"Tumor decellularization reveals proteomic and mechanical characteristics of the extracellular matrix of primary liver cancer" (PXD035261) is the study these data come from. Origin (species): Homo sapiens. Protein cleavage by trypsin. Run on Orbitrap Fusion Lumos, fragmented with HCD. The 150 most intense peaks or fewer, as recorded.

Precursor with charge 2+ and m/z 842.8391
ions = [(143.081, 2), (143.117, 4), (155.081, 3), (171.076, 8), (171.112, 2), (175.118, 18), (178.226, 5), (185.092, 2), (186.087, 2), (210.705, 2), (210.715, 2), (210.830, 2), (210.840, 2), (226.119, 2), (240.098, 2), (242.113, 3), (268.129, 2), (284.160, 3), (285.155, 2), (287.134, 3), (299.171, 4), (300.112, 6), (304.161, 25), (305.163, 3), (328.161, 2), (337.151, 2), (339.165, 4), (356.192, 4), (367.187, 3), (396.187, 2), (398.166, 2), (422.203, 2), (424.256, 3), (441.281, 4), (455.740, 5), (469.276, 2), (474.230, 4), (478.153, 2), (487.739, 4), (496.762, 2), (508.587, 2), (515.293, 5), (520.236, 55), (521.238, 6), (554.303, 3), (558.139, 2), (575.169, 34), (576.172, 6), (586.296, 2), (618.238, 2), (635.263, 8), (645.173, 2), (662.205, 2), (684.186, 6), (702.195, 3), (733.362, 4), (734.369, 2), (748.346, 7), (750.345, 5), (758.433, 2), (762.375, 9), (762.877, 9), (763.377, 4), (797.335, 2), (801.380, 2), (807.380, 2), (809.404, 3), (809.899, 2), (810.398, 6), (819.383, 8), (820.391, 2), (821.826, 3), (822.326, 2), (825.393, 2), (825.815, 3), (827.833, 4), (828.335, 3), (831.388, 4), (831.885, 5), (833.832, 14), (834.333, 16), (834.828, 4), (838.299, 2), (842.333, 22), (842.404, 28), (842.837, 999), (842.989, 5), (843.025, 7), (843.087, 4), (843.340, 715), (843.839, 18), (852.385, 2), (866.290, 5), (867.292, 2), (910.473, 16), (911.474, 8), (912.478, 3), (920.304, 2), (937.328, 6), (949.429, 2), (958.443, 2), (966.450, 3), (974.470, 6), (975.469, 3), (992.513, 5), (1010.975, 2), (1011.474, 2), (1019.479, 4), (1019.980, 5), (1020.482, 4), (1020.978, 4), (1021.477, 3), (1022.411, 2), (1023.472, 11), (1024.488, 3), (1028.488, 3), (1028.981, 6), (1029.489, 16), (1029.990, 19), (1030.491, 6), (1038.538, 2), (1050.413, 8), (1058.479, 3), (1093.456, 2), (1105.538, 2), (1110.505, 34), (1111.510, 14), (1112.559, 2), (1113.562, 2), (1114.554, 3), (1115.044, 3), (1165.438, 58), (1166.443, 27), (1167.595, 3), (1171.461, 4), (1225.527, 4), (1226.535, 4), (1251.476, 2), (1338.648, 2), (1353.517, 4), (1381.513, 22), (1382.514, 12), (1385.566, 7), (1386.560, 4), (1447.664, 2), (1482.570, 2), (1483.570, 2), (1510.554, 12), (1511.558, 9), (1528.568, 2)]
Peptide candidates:
  C[Pyro-carbamidomethyl]RC[Carbamidomethyl]DSGFALDSEER [moderate, 75%]
Annotation: y1 = 175.12, y2 = 304.16, y4 = 520.24, y5 = 635.26, y6 = 748.35, y7 = 819.38, y8 = 966.45, y9 = 1023.47, y10 = 1110.51, y11 = 1225.53, y12 = 1385.57, b2 = 300.11, b4 = 575.17, b5 = 662.21, b7 = 866.29, b8 = 937.33, b9 = 1050.41, b10 = 1165.44, b12 = 1381.51, b13 = 1510.55, y2-NH3 = 287.13, y5-NH3 = 618.24, y7-H2O = 801.38, y8-NH3 = 949.43, b4-NH3 = 558.14, b5-NH3 = 645.17, b6-NH3 = 702.20, b8-NH3 = 920.30, a7 = 838.30, a9 = 1022.41, a12 = 1353.52, a13 = 1482.57, parent-H2O 2+ = 833.83, parent 2+ = 842.84, y2 13C = 305.16, y4 13C = 521.24, b4 13C = 576.17, y7 13C = 820.39, parent-H2O 2+ 13C = 834.33, parent-H2O 2+ 13C2 = 834.83, b7 13C = 867.29, y10 13C = 1111.51, b10 13C = 1166.44, y11 13C = 1226.54, b12 13C = 1382.51, y12 13C = 1386.56, a13 13C = 1483.57, b13 13C = 1511.56